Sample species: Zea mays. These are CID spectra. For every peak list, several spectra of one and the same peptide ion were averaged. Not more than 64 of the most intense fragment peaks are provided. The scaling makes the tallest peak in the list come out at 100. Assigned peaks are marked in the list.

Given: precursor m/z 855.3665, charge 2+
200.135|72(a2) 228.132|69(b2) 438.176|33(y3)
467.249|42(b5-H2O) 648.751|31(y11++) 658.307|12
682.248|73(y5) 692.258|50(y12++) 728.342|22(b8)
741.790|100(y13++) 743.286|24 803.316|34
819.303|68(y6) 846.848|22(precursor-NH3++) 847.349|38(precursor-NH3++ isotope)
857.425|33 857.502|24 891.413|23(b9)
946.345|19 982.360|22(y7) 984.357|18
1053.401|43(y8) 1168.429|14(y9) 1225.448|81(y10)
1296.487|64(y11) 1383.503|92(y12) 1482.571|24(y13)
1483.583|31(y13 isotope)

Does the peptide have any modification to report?
Yes. Modification entry: carbamidomethylation on C13.

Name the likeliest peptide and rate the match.
NIVSAGDAYHEDC[Carbamidomethyl]MK
Confidence: 99%
Other candidates: none close

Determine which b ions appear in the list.
b2, b8 and b9.

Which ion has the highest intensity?
m/z 741.790 corresponds to y13++, i.e. the last 13 residues (VSAGDAYHEDCMK), charge 2+.

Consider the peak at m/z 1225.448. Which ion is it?
m/z 1225.448 represents y10, namely the last 10 residues (GDAYHEDCMK), charge 1+.

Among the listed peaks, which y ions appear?
y3, y5, y6, y7, y8, y9, y10, y11, y12 and y13.